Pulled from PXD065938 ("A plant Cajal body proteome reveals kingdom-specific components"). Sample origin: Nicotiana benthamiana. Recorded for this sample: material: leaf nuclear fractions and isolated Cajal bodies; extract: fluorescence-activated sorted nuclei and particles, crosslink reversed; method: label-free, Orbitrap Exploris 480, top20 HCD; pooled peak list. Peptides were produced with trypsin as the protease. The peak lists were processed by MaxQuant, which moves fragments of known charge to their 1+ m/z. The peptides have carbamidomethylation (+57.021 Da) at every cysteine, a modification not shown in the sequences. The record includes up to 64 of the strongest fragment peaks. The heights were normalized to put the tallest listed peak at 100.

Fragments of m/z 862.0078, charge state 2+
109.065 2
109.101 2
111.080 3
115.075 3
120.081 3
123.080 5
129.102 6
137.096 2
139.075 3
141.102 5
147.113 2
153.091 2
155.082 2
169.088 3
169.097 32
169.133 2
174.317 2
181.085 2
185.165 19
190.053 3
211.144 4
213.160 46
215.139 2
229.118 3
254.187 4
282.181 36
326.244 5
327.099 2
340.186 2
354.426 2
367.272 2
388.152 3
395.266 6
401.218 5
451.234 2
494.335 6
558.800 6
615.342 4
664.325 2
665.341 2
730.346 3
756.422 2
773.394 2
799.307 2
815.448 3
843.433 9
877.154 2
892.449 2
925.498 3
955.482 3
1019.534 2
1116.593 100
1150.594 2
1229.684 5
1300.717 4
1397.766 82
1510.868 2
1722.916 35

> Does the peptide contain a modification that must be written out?
None.

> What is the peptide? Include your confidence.
LVIPAIPELIETWTK
Probability correct: 99%

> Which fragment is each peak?
- 1116.593: y9
- 1397.766: y12
- 213.160: b2
- 282.181: internal IPA
- 169.097: internal PA
- 185.165: a2
- 558.800: y9++
- 494.335: b5
- 129.102: y1-H2O
- 395.266: internal IPAI
- 1229.684: y10
- 326.244: b3
- 141.102: internal PA-CO
- 1300.717: y11
- 615.342: y10++
- 211.144: internal IP
- 147.113: y1
- 664.325: y5
- 1019.534: y8
- 340.186: internal IPE

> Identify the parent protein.
Uncharacterized protein LOC104212127 isoform X1 (LOC104212127, A0A1U7V3S6, Nicotiana sylvestris), residues 1057 to 1071 (other genes whose proteins hold it: 2).